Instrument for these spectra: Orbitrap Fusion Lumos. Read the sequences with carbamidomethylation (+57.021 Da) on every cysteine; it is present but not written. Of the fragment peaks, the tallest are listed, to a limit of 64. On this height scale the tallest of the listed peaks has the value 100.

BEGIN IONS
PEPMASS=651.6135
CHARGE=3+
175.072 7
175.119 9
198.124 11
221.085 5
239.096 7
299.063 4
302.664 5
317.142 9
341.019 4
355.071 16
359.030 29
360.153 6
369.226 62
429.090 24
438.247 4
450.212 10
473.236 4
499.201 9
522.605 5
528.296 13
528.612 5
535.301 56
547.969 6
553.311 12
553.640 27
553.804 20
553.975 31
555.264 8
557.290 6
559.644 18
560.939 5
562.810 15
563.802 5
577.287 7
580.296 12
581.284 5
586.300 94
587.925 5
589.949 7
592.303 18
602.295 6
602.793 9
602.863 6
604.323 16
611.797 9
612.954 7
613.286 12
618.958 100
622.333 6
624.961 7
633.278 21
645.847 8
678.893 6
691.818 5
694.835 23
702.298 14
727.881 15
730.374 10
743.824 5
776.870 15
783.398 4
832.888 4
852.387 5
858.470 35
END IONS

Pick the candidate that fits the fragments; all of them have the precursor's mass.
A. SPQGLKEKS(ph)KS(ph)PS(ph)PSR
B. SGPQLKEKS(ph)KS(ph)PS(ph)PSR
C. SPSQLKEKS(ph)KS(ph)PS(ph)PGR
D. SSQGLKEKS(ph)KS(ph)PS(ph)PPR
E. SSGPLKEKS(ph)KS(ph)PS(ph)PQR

The answer is D.

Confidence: 0.99
Marked peaks: 175.119 (y1 +R), 369.226 (y3 +PP), 633.278 (y5 +PS(ph)), 317.142 (y5^2), 175.072 (b2 +SS), 360.153 (b4 +QG), 473.236 (b5 +L), 730.374 (b7 +KE), 858.470 (b8 +K), 577.287 (b10^2 +S(ph)K), 438.247 (y4-H3PO4), 535.301 (y5-H3PO4), 702.298 (y6-H3PO4), 499.201 (y8-H3PO4^2), 691.818 (y11-H3PO4^2), 776.870 (y13-H3PO4^2), 528.296 (b10-H3PO4^2), 611.797 (b11-H3PO4^2), 743.824 (b13-H3PO4^2), 618.958 (prec-H3PO4^3)